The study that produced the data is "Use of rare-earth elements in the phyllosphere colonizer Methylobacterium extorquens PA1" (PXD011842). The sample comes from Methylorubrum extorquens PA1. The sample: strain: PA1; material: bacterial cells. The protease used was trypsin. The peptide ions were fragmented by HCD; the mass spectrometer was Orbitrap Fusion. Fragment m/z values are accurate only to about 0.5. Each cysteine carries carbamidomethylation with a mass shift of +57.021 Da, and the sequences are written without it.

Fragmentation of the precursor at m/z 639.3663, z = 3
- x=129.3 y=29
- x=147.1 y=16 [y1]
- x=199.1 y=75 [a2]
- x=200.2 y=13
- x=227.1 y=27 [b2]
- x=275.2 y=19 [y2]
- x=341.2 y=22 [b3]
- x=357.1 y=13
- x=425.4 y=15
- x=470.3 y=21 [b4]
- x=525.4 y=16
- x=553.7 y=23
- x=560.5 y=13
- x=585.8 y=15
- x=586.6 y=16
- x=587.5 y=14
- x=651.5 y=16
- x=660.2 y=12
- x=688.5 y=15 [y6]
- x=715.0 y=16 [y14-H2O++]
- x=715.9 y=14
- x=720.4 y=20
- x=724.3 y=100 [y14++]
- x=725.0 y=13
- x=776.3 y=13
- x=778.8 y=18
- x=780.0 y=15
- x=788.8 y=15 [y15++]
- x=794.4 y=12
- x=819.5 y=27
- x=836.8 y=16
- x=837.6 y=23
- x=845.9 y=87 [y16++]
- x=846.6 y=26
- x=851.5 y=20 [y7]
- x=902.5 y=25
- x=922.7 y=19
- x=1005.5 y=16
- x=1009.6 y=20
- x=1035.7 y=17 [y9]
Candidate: IINEPTAAALAYGLDKKK
Reliability: 99%
Modifications: none
Monoisotopic mass: 1915.0779 Da
Mass error: -0.4 ppm
Bond coverage: 8 of 17
Source protein: Chaperone protein DnaK (dnaK, A9W6R7)
Protein positions: 168-185
Order taken from the database: P5-A9, L10-A11, G13-K16